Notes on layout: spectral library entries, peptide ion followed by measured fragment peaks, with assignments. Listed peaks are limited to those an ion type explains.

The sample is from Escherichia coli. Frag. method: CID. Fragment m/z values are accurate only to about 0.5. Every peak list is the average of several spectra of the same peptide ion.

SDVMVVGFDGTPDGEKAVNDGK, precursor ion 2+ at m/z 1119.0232
433.30 = 0.136 = y4 or b4,
514.20 = 0.085 = b5-H2O or y5-H2O,
532.10 = 0.230 = y5 or b5,
603.30 = 0.159 = y6,
613.20 = 0.077 = b6-H2O,
631.20 = 0.161 = b6,
688.10 = 0.079 = b7,
714.40 = 0.076 = y7-NH3,
731.50 = 0.106 = y7,
804.00 = 0.107 = y16++,
817.50 = 0.081 = b8-H2O,
835.20 = 0.141 = b8,
853.60 = 0.169 = y17++ or b17++,
899.50 = 0.090 = y9-H2O,
900.50 = 0.105 = y9-NH3,
903.20 = 0.132 = y18++ or b18++,
917.50 = 0.774 = y9,
918.50 = 0.300 = y9 iso1,
950.30 = 0.195 = b9,
951.30 = 0.098 = b9 iso1,
968.70 = 0.119 = y19++,
1018.10 = 0.379 = y20++,
1269.60 = 0.213 = y13-H2O,
1270.60 = 0.199 = y13-H2O iso1,
1287.60 = 1.000 = y13,
1288.60 = 0.695 = y13 iso1,
1320.40 = 0.090 = b13,
1321.50 = 0.087 = b13 iso1,
1384.70 = 0.084 = y14-H2O,
1402.60 = 0.214 = y14,
1403.60 = 0.235 = y14 iso1,
1549.60 = 0.113 = y15,
1588.70 = 0.133 = y16-H2O,
1589.70 = 0.189 = y16-NH3,
1590.60 = 0.079 = y16-NH3 iso1,
1606.70 = 0.496 = y16,
1607.80 = 0.399 = y16 iso1,
1687.90 = 0.087 = b17-H2O or y17-H2O,
1705.80 = 0.240 = y17 or b17,
1804.80 = 0.155 = y18 or b18
Match probability: 99%